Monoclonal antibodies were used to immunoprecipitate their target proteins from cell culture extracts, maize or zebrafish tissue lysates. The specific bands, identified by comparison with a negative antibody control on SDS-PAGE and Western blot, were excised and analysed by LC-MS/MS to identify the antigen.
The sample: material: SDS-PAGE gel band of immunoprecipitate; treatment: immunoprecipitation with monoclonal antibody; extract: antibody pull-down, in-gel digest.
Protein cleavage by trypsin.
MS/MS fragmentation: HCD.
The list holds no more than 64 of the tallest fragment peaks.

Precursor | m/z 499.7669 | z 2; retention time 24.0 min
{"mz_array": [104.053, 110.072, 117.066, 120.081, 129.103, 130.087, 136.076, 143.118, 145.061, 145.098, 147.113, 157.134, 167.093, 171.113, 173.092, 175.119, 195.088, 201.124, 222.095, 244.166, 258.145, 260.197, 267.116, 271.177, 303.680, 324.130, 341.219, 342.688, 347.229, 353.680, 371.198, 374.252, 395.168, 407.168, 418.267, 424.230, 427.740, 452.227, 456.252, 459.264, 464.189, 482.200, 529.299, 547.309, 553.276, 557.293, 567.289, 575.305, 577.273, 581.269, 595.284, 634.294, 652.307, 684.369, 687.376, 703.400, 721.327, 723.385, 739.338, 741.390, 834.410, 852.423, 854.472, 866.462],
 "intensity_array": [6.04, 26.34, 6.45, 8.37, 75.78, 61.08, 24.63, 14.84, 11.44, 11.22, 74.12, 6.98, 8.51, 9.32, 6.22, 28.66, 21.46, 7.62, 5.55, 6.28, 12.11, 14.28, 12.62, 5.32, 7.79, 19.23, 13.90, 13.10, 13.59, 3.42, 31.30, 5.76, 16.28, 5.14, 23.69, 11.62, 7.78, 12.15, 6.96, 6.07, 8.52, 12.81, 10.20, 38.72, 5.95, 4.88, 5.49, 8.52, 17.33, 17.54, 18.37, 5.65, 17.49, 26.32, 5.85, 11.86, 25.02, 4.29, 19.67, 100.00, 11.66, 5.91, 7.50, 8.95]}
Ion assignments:
y1 +K 147.113
y2 +L 260.197
y3 +S 347.229
y4 +A 418.267
y5 +E 547.309
y6 +H 684.369
y6^2 342.688
y7 +G 741.390
y7^2 371.198
y8 +I 854.472
y8^2 427.740
y9^2 +G 456.252
b2 +SG 145.061
b3 +I 258.145
b5 +GH 452.227
b6 +E 581.269
b7 +A 652.307
b8 +S 739.338
b9 +L 852.423
y1-H2O 129.103
y1-NH3 130.087
y5-H2O 529.299
y7-H2O 723.385
b7-H2O 634.294
b8-H2O 721.327
b9-H2O 834.410
a2 117.066
a5 424.230
a6 553.276
int(GI-CO) 143.118
int(GH-CO) 167.093
int(GI) 171.113
int(GH) 195.088
int(SL) 201.124
int(GHE) 324.130
int(GHEA) 395.168
immonium H 110.072
Sequence: SGIGHEASLK, 99%
Modified residues: none
Chemical formula: C42H71N13O15
Mass error: -0.0 ppm
Intensity explained: 75%
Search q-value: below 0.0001
From protein: G patch domain-containing protein 11 (GPATCH11, Q8N954)
Residues: 134-143
Residues the ladder does not order: none